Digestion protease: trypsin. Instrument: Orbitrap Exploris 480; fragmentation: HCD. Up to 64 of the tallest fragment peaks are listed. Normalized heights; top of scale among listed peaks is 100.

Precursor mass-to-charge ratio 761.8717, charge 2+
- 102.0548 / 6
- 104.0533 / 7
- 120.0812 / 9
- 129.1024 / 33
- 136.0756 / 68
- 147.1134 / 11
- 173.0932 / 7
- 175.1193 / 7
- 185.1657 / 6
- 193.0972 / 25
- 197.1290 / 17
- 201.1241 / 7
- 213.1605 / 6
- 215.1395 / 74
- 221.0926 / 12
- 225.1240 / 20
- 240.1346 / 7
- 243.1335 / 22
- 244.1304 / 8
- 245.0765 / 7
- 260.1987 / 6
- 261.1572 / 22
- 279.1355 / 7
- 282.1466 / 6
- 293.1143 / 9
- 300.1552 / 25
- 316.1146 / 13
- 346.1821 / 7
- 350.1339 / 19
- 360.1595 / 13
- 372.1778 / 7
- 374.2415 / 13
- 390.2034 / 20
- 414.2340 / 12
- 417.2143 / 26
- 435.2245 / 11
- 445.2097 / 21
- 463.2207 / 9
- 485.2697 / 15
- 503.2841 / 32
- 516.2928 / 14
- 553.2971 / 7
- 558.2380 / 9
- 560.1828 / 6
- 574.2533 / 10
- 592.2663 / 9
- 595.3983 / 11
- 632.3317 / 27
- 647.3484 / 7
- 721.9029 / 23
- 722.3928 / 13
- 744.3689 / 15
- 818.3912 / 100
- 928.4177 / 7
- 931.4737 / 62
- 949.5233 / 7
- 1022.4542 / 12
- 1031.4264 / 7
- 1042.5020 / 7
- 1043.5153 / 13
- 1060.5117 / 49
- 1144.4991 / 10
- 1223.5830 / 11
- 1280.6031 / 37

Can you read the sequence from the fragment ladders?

Precursor neutral mass is 1521.729 Da (m/z 761.8717, charge state 2+).

The y-ion series, read from the C-terminus, with a start of 19.018 (water plus a proton):
y1 147.1134: +128.0956 = K
y2 261.1572: +114.0438 = N
y3 374.2415: +113.0843 = L/I
y4 503.2841: +129.0426 = E
y5 632.3317: +129.0476 = E
y 818.3912: +186.0595 = tentatively W, or A + D, or E + G, order unknown
y 931.4737: +113.0825 = L/I
y 1060.5117: +129.0380 = E
y 1223.5830: +163.0713 = Y
y 1280.6031: +57.0201 = G
Delta (MH+ - last y): 242.13 = tentatively E + L/I, or K + N, order unknown

Start at 1.007 (a proton) and follow the b series from the N-terminus:
b2 243.1335: +242.1262 = tentatively E + L/I, or K + N, order unknown
b3 300.1552: +57.0217 = G
b4 463.2207: +163.0655 = Y
b5 592.2663: +129.0456 = E

Combined: {242.1262}GYEL{186.0595}EELNK. These steps give only the mass of each gap. Each L may be isoleucine.

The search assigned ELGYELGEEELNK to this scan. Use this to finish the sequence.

EL weighs 242.127, for the gap of 242.1262.
GE weighs 186.064, for the gap of 186.0595.
Total: 1521.720 Da calculated, 1521.729 Da from the precursor.

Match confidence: very strong, 99%
Ion assignments: 102.0548: a1 | 129.1024: y1-H2O | 136.0756: Y immonium | 147.1134: y1 | 193.0972: internal-GY-CO | 215.1395: a2 | 221.0926: internal-GY | 225.1240: b2-H2O | 243.1335: b2 | 244.1304: y2-NH3 | 261.1572: y2 | 282.1466: b3-H2O | 293.1143: internal-YE | 300.1552: b3 | 316.1146: internal-GEE | 350.1339: internal-GYE | 372.1778: internal-EEL | 374.2415: y3 | 435.2245: a4 | 445.2097: b4-H2O | 463.2207: b4 | 485.2697: y4-H2O | 503.2841: y4 | 574.2533: b5-H2O | 592.2663: b5 | 632.3317: y5 | 818.3912: y7 | 931.4737: y8 | 1042.5020: y9-H2O | 1060.5117: y9 | 1223.5830: y10 | 1280.6031: y11